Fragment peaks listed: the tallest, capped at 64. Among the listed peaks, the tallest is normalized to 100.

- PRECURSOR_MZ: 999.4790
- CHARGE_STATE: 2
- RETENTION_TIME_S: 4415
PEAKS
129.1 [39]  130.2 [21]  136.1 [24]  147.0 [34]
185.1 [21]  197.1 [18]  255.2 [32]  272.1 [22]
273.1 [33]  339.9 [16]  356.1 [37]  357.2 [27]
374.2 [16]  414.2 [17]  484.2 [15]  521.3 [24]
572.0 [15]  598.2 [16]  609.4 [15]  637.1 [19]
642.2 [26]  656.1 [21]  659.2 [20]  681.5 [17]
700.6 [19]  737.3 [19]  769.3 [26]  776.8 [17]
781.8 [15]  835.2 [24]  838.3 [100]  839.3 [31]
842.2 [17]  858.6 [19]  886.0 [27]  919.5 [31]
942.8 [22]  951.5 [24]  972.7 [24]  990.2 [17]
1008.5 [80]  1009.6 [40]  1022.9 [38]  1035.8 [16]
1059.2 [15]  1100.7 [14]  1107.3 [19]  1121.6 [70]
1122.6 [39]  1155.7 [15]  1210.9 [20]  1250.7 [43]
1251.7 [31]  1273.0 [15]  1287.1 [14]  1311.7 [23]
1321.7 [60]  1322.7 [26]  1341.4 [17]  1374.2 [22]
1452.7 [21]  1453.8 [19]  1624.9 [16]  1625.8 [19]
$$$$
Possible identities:
1. NGTTGDMAELGITESFQVK (very high)
Error: +1.1 ppm | Protein's organism: Xenopus laevis | Measured neutral mass: 1996.943 Da | Residues whose order the peaks leave open: N1-T3, T4-D6, E14-S15, F16-V18
Ion assignments: 147.0 -> y1; 521.3 -> y4; 737.3 -> y6; 838.3 -> y7; 951.5 -> y8; 1008.5 -> y9; 1121.6 -> y10; 1250.7 -> y11; 1321.7 -> y12; 1452.7 -> y13; 273.1 -> b3; 129.1 -> y1-H2O; 255.2 -> b3-H2O; 414.2 -> b5-NH3; 659.2 -> b7-H2O; 356.1 -> b4-H2O or y3-H2O; 374.2 -> b4 or y3; 839.3 -> y7+i; 1009.6 -> y9+i; 1122.6 -> y10+i; 1251.7 -> y11+i; 1322.7 -> y12+i; 1453.8 -> y13+i

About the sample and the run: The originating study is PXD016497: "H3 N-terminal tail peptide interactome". Species sampled: Xenopus laevis. Sample conditions: material: egg extract; extract: biotinylated H3.3 N-terminal tail peptide pull-down, streptavidin beads. Protein digestion was performed with trypsin. The spectra come from Orbitrap Fusion, and fragmentation was by HCD. MS2 resolution: low (0.5 m/z tolerance).